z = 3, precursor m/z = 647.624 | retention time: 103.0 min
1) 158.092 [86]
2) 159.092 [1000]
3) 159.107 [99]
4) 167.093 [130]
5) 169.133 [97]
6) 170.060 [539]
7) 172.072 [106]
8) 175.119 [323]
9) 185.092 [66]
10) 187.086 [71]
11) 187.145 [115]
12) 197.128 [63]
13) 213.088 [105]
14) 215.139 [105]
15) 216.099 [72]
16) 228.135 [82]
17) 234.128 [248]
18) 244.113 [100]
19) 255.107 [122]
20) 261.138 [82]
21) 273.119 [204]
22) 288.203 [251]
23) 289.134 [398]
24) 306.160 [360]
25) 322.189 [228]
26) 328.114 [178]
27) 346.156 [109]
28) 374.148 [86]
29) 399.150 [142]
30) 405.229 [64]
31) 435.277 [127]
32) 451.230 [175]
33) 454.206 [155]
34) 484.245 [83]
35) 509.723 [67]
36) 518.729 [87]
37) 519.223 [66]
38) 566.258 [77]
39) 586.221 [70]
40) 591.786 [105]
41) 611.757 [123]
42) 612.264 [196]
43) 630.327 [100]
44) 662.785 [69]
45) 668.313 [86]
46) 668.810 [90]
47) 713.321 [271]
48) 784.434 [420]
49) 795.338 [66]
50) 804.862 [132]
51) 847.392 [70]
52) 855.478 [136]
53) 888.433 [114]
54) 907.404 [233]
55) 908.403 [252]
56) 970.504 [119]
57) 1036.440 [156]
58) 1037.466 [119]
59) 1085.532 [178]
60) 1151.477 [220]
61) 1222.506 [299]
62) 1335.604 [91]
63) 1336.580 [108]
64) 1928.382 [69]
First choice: WFGNTLADEH(cam)FDEFR (90%)
Monoisotopic mass: 1939.8489 Da
Intensity explained: 46%
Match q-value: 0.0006
Taxon: Cupriavidus metallidurans
Marked peaks: 158.092 = y1-NH3 | 159.092 = imm. W | 175.119 = y1 | 255.107 = internal GNT-H2O | 273.119 = internal GNT | 306.160 = a2 | 322.189 = y2 | 451.230 = y3 | 454.206 = y6 2+ | 509.723 = y7-H2O 2+ | 518.729 = y7 2+ | 566.258 = y4 | 611.757 = y9 2+ | 668.313 = y10 2+ | 668.810 = y10 2+ isotope | 713.321 = y5 | 795.338 = y13-H2O 2+ | 907.404 = y6 | 908.403 = y6 isotope | 1036.440 = y7 | 1151.477 = y8 | 1222.506 = y9 | 1335.604 = y10

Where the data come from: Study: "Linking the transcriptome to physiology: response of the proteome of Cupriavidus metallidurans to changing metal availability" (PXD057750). The material is from Cupriavidus metallidurans CH34. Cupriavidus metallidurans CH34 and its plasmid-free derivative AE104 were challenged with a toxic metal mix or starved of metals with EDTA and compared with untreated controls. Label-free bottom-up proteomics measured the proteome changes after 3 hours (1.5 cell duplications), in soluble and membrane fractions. The sample: medium: Tris-buffered mineral salt medium with sodium gluconate. The protease here was trypsin. Fragmentation by HCD; spectra measured on Orbitrap Exploris 480.